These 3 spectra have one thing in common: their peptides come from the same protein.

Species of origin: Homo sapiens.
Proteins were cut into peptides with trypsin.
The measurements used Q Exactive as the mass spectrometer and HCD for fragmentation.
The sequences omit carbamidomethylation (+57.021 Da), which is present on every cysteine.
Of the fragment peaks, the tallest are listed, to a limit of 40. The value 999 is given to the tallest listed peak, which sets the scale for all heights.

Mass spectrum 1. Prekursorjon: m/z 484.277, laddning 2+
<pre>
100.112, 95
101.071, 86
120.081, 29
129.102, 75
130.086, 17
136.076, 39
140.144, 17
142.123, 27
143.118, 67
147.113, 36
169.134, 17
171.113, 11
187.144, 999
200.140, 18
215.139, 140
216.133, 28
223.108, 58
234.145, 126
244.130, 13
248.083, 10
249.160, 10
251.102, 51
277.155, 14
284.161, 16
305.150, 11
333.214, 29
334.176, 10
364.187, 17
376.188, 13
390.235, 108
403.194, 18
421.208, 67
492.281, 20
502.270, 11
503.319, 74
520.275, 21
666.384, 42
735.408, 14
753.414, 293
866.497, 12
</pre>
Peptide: TLSYIGVSK
Estimated probability: 0.99
Other candidates: none in contention
Annotation:
y(1)	147.113
y(2)	234.145
y(3)	333.214
y(4)	390.235
y(5)	503.319
y(6)	666.384
y(7)	753.414
y(8)	866.497
b(2)	215.139
y(1)-H2O	129.102
y(1)-NH3	130.086
y(2)-H2O	216.133
y(7)-H2O	735.408
b(3)-H2O	284.161
a(2)	187.144
internal-IG-CO	143.118
internal-IG	171.113
internal-SY-CO	223.108
internal-GVS	244.130
internal-YI-CO	249.160
internal-SY	251.102
internal-YI	277.155
internal-YIG	334.176
internal-LSY	364.187
internal-SYIG	421.208
imm. Y	136.076

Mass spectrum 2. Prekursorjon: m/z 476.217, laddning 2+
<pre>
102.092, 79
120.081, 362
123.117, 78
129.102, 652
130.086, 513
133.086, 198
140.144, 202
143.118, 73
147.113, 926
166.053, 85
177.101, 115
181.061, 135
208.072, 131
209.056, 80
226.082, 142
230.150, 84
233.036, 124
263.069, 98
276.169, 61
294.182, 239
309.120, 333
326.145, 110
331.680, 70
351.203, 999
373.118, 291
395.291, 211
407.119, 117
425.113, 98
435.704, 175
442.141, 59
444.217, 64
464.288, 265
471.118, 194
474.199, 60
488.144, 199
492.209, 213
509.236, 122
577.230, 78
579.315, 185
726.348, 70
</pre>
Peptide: [Gln->pyro-Glu]-QNM[Oxidation]DLGFK
Estimated probability: 0.99
Other candidates: none in contention
Annotation:
y(1)	147.113
y(2)	294.182
y(3)	351.203
y(4)	464.288
y(5)	579.315
y(6)	726.348
b(2)	226.082
b(3)	373.118
b(4)	488.144
y(1)-H2O	129.102
y(1)-NH3	130.086
y(2)-H2O	276.169
b(2)-H2O	208.072
b(2)-NH3	209.056
b(3)-CH4SO	309.120
b(4)-NH3	471.118
p-CH4SO++	444.217
internal-M[Oxidation]D	263.069
imm. F	120.081

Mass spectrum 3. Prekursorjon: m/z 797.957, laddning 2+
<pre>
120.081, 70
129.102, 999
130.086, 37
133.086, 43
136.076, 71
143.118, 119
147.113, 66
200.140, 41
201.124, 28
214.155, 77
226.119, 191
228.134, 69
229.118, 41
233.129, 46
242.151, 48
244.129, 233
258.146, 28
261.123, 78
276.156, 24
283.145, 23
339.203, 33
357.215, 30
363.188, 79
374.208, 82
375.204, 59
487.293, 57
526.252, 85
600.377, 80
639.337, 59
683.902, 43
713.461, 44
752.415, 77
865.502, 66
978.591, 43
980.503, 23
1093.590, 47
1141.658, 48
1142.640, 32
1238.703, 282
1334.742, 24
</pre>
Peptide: IDKPYLLLIYSEK
Estimated probability: 0.99
Other candidates: none in contention
Annotation:
y(1)	147.113
y(2)	276.156
y(3)	363.188
y(4)	526.252
y(5)	639.337
y(6)	752.415
y(7)	865.502
y(8)	978.591
y(9)	1141.658
y(10)	1238.703
y(11)++	683.902
b(2)	229.118
b(3)	357.215
y(1)-H2O	129.102
y(1)-NH3	130.086
y(2)-H2O	258.146
b(3)-H2O	339.203
a(2)	201.124
internal-PYL	374.208
internal-PYLL	487.293
internal-PYLLL	600.377
internal-PYLLLI	713.461
imm. Y	136.076

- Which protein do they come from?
  Serpin A12 (SERPINA12, Q8IW75).

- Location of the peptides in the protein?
  QNMDLGFK (51-58), TLSYIGVSK (322-330), IDKPYLLLIYSEK (386-398).

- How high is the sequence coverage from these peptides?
  The peptides cover 30 of the 414 residues, i.e. 7%.